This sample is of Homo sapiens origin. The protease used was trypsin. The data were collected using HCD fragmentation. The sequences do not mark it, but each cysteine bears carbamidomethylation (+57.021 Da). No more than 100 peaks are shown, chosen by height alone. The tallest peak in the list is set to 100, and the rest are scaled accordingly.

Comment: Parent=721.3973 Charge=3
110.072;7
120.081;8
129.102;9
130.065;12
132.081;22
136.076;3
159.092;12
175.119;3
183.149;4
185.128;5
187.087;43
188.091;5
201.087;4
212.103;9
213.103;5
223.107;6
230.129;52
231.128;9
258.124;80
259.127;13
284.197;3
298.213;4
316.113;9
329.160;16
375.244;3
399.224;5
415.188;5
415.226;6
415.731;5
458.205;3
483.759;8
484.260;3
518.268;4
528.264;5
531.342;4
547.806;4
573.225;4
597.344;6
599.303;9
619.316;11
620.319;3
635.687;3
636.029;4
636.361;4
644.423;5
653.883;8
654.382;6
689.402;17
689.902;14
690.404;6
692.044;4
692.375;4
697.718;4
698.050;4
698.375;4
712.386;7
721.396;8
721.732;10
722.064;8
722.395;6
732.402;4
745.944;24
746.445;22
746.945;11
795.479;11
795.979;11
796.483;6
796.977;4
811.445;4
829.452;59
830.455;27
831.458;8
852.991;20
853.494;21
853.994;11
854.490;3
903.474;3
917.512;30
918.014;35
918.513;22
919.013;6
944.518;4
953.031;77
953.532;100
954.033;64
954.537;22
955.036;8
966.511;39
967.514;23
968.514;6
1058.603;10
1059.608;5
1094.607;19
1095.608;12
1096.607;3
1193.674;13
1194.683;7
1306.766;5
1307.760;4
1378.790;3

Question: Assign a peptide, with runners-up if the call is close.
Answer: AWAEDVLALVKHPLTANASR - 99%

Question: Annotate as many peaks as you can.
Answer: 953.532: y18(2+)+i, 258.124: b2, 953.031: y18(2+), 954.033: y18(2+)+2i, 829.452: y8, 230.129: a2, 966.511: y9, 918.014: y17(2+)+i, 917.512: y17(2+), 830.455: y8+i, 745.944: y14(2+), 967.514: y9+i, 746.445: y14(2+)+i, 918.513: y17(2+)+2i, 954.537: y18(2+)+3i, 853.494: y16(2+)+i, 852.991: y16(2+), 1094.607: y10, 689.402: y13(2+), 329.160: b3, 689.902: y13(2+)+i, 259.127: b2+i, 1193.674: y11, 1095.608: y10+i, 159.092: immonium W, 746.945: y14(2+)+2i, 795.479: y15(2+), 795.979: y15(2+)+i, 853.994: y16(2+)+2i, 619.316: y6, 721.732: prec(3+)+i, 316.113: int(AED), 721.396: prec(3+), 483.759: y9(2+), 653.883: y12(2+), 722.064: prec(3+)+2i, 831.458: y8+2i, 1194.683: y11+i, 110.072: immonium H, 968.514: y9+2i, 415.226: y8(2+), 654.382: y12(2+)+i, 690.404: y13(2+)+2i, 597.344: y11(2+), 919.013: y17(2+)+3i, 796.483: y15(2+)+2i, 722.395: prec(3+)+3i, 399.224: int(DVLA), 1306.766: y12, 185.128: int(LA), 415.731: y8(2+)+i, 698.050: y19(3+)+i, 201.087: int(AE), 573.225: b5, 298.213: int(LAL), 1307.760: y12+i, 547.806: y10(2+), 697.718: y19(3+), 732.402: y7, 944.518: y18-17(2+), 518.268: y5, 811.445: y8-18, 1096.607: y10+2i, 175.119: y1, 635.687: y18(3+), 284.197: int(VLA), 458.205: b4, 620.319: y6+i, 484.260: y9(2+)+i, 854.490: y16(2+)+3i